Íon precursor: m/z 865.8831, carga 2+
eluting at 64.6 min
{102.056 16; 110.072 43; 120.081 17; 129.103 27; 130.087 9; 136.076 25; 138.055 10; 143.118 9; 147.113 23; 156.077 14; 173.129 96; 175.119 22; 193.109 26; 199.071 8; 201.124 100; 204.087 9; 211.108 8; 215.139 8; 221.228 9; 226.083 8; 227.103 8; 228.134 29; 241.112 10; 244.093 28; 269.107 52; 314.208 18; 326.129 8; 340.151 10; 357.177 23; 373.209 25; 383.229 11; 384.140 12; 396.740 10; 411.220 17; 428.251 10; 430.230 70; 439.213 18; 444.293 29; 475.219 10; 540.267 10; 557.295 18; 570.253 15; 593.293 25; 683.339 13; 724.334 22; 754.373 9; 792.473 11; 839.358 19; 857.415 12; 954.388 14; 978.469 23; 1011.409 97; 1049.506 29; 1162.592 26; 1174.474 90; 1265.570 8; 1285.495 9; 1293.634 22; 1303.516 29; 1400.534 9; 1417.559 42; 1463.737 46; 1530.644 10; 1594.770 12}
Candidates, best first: {"SLLNEYGDDMYGPEK": "99%"}
Modified residues: none | Molecular formula: C75H111N17O28S | Precursor error: +0.7 ppm | Intensity explained: 62% | Backbone bonds with an ion: 12 of 14 | Observed mass: 1729.752 Da | Residues the ladder does not order: S1-L2, P13-E14
Fragment matches:
y1 147.113
y3 373.209
y4 430.230
y5 593.293
y6 724.334
y7 839.358
y8 954.388
y9 1011.409
y10 1174.474
y11 1303.516
y12 1417.559
y13 1530.644
b2 201.124
b3 314.208
b4 428.251
b5 557.295
y1-H2O 129.103
y1-NH3 130.087
y11-H2O 1285.495
y12-NH3 1400.534
b4-NH3 411.220
b5-NH3 540.267
a2 173.129
int NE-H2O 226.083
int PE 227.103
int LN 228.134
int NE 244.093
int LNE 357.177
E immonium 102.056
Y immonium 136.076

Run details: This sample is of Homo sapiens origin. Experimental condition: material: bladder tissue; method: LC-MS/MS, Q Exactive HF. Tandem mass spectra were obtained by HCD.